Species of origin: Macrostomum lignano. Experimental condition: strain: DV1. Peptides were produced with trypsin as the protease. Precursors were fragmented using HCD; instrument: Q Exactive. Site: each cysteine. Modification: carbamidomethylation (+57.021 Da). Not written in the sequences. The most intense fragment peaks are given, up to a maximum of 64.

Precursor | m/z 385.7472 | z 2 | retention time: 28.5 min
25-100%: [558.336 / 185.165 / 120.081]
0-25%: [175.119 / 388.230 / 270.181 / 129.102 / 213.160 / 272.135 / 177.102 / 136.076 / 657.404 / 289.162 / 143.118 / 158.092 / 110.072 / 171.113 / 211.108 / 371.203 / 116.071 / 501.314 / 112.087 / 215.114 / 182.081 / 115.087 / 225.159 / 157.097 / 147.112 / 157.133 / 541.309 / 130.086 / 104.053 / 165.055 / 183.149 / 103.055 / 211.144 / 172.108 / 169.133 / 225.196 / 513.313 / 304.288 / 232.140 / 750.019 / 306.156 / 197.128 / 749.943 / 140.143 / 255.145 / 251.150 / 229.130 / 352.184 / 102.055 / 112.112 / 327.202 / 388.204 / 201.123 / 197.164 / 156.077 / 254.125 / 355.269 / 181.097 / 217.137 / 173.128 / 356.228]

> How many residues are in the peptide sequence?
Residue count: 8.

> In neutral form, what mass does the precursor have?
Applying (m/z − 1.00728) × 2 yields 769.480 Da.

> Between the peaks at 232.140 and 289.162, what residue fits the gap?
The gap equals 57.022 and corresponds to glycine (G), which has a residue mass of 57.021.

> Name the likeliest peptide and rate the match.
LVGLVGGR
Estimated probability: 99%
Other possibilities: none

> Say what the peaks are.
- immonium R-NH3, 112.087
- int VG-CO, 129.102
- int GL-CO, 143.118
- int VG, 157.097
- y1-NH3, 158.092
- int GL, 171.113
- y1, 175.119
- a2, 185.165
- b2, 213.160
- y2-NH3, 215.114
- y2, 232.140
- b3, 270.181
- y3-NH3, 272.135
- y3, 289.162
- int GLVG, 327.202
- y4-NH3, 371.203
- y4, 388.230
- y5, 501.314
- y6-NH3, 541.309
- y6, 558.336
- y7, 657.404